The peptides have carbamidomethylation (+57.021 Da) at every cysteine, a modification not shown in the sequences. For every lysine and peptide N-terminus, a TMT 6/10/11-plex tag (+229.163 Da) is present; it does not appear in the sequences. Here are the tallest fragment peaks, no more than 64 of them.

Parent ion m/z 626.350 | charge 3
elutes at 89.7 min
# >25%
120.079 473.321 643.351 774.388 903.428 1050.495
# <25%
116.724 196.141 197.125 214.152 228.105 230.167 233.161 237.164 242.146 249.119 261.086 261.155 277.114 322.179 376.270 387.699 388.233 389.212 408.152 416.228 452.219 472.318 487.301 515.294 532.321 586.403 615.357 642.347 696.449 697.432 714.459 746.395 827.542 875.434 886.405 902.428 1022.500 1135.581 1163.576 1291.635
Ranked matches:
1. GEVQMEFIQLPK - 0.99
Mods: only the fixed ones
Chemical formula: C80[13C]8H143N17[15N]2O23S
Explained intensity: 94%
Bonds covered: 10 of 11
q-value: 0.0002
Protein match: Microtubule-associated protein 2 (Map2, P20357)
Organism: Mus musculus
What each peak is: 376.270 [y1], 473.321 [y2], 237.164 [y2++], 586.403 [y3], 714.459 [y4], 827.542 [y5], 416.228 [b2], 515.294 [b3], 643.351 [b4], 774.388 [b5], 903.428 [b6], 1050.495 [b7], 1163.576 [b8], 1291.635 [b9], 696.449 [y4-H2O], 697.432 [y4-NH3], 886.405 [b6-NH3], 388.233 [a2], 487.301 [a3], 615.357 [a4], 746.395 [a5], 875.434 [a6], 1022.500 [a7], 1135.581 [a8], 214.152 [int. IQ-CO], 233.161 [int. FI-CO], 242.146 [int. IQ], 249.119 [int. EF-CO], 261.086 [int. ME], 261.155 [int. FI], 277.114 [int. EF], 389.212 [int. FIQ], 408.152 [int. MEF], 120.079 [imm(F)], 230.167 [whole tag]

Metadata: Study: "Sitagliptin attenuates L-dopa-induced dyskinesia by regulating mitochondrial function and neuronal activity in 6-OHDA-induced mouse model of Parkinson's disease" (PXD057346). Material from Mus musculus was analysed. enzyme=trypsin. Mass spectrometer: Orbitrap Exploris 240. Fragmentation method: HCD.